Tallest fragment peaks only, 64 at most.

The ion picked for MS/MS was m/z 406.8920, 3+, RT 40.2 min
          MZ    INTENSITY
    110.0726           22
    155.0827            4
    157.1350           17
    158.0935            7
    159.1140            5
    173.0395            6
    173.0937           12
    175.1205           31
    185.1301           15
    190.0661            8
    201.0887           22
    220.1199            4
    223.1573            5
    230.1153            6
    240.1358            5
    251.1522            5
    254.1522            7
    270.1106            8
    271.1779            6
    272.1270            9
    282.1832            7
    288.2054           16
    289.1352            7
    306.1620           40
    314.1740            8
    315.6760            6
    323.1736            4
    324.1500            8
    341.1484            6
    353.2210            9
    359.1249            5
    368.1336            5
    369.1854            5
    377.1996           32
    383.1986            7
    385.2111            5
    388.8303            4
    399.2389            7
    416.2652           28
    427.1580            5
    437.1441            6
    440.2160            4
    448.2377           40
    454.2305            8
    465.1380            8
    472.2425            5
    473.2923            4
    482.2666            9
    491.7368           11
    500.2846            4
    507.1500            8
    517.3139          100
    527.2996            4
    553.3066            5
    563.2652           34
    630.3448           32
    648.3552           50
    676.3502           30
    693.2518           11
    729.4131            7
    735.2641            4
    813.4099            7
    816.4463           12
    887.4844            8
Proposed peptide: LAEASVMTQLR
Assignment confidence: 99%
Modifications: none
Error: +8.5 ppm
Observed mass: 1217.654 Da
Peaks accounted for: y4 at 517.3139 | y5 at 648.3552 | y5-H2O at 630.3448 | y1 at 175.1205 | y3 at 416.2652 | int. AE at 201.0887 | a2 at 157.1350 | y2 at 288.2054 | b2 at 185.1301 | y7-H2O at 816.4463 | int. AE-CO at 173.0937 | int. AEA at 272.1270 | b3 at 314.1740 | b5-H2O at 454.2305 | y8-H2O at 887.4844 | y6-H2O at 729.4131 | y3-NH3 at 399.2389 | y1-NH3 at 158.0935 | int. TQ at 230.1153 | y5-H2O²⁺ at 315.6760 | y2-NH3 at 271.1779 | b6-H2O at 553.3066 | b4 at 385.2111 | b5 at 472.2425 | y4-NH3 at 500.2846

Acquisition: Sample: Homo sapiens. Fragmented using HCD.